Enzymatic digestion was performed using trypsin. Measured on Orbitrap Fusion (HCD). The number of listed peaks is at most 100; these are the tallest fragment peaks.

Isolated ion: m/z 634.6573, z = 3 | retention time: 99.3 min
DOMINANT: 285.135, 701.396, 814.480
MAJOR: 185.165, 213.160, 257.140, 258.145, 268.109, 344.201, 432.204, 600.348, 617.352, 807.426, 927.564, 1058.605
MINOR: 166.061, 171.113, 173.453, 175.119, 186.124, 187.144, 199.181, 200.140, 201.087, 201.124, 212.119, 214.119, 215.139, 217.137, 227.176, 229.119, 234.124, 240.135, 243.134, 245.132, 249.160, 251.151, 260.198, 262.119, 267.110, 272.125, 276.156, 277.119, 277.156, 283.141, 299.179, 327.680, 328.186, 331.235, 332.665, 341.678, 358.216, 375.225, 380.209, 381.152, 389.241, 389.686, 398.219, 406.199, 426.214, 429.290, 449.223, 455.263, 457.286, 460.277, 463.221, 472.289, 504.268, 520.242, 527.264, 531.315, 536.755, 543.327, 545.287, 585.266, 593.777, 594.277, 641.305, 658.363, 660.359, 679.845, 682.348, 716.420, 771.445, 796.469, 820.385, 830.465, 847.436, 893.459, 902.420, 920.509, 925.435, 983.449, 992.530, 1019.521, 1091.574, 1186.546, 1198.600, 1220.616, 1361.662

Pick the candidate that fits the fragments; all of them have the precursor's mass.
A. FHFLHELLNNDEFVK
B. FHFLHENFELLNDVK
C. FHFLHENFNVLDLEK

C, FHFLHENFNVLDLEK.

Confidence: 0.99
Peaks accounted for: {"b2": 285.135, "b3": 432.204, "y2-H2O": 258.145, "a2": 257.140, "y5": 617.352, "y3": 389.241, "y4": 504.268, "b7++": 463.221, "y2": 276.156, "internal HFL": 398.219, "b9++ M+1": 594.277, "b9++": 593.777, "y6": 716.420, "y7": 830.465, "internal VLD": 328.186, "b6++": 406.199, "b4": 545.287, "b5++": 341.678, "b7": 925.435, "internal FLHE": 527.264, "b9-NH3++": 585.266, "b8++": 536.755, "b5": 682.348, "y10": 1220.616, "y9": 1091.574, "internal HEN": 381.152, "b9": 1186.546}